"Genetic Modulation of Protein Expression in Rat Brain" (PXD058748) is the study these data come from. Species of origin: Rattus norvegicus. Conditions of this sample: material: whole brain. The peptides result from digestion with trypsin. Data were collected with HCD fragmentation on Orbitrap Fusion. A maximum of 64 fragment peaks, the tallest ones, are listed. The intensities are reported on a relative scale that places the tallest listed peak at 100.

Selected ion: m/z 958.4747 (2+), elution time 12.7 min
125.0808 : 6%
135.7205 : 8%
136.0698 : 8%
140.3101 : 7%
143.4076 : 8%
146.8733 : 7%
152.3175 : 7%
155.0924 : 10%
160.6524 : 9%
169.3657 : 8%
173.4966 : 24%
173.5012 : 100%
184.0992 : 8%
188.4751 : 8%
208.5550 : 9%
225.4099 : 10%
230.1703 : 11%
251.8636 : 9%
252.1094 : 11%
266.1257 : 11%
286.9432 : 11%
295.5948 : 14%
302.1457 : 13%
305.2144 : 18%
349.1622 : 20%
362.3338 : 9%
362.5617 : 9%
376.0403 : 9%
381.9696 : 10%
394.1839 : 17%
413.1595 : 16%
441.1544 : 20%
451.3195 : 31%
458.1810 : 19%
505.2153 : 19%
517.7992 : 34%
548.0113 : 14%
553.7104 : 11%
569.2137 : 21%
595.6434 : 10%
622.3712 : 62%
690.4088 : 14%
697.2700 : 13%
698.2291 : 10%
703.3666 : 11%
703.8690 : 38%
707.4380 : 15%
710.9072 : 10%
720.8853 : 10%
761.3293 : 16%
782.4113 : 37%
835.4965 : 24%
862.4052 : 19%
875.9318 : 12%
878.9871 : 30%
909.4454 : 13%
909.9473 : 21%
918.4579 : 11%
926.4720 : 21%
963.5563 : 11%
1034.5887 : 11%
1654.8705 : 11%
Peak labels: y1 +K(+304.21) (451.3195); y3 +QQ (707.4380); y4 +Q (835.4965); y5 +Q (963.5563); b3 +(+42.01)-M(+15.99)NH (441.1544); b4 +Q (569.2137); b5 +Q (697.2700); y3-17 (690.4088); b4-64 (505.2153); b6-64 (761.3293); a3 (413.1595); precursor-64(2+) (926.4720); cleaved tag (305.2144)
Putative peptide: (+42.01)-M(+15.99)NHQQQQQQQQK(+304.21)
Confidence in the match: very strong, 99%
Also possible: -
Chemical formula: C71[13C]7H127N25[15N]2O27S; Calculated mass: 1914.9291 Da; Precursor mass error: +3.0 ppm; Matched intensity: 24%; Protein's organism: Rattus norvegicus; Precursor neutral mass: 1914.935 Da